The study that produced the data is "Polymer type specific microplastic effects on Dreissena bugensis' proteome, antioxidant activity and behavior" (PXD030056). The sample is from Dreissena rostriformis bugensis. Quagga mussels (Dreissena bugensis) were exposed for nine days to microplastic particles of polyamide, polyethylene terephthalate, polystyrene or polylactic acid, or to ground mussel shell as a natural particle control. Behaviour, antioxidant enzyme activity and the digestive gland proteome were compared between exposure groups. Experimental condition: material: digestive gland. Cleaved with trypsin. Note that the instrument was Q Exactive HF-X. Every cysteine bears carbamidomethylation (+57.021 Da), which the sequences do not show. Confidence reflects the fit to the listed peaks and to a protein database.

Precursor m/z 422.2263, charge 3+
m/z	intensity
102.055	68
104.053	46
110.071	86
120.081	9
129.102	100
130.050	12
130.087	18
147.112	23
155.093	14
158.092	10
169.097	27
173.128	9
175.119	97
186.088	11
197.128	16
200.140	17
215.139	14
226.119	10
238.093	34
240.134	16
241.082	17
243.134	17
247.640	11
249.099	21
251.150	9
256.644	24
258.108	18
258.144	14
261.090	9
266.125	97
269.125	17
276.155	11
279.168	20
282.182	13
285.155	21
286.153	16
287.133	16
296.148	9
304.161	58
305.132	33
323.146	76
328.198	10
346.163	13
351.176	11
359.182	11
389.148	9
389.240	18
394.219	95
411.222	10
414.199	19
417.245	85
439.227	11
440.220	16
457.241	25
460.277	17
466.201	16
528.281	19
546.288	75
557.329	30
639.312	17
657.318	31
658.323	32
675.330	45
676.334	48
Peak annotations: 147.112 -> y1 +K, 276.155 -> y2 +E, 389.240 -> y3 +L, 460.277 -> y4 +A, 557.329 -> y5 +P, 279.168 -> y5^2+, 238.093 -> b2 +(+43.01)-GH, 351.176 -> b3 +L, 466.201 -> b4 +D, 129.102 -> y1-H2O, 130.087 -> y1-NH3, 258.144 -> y2-H2O, 346.163 -> b6-NH3^2+, 102.055 -> immonium E, 110.071 -> immonium H
Sequence: (+43.01)-GHLDKNPALEK
Conf.: more likely than not, 80%
Other contenders: nothing close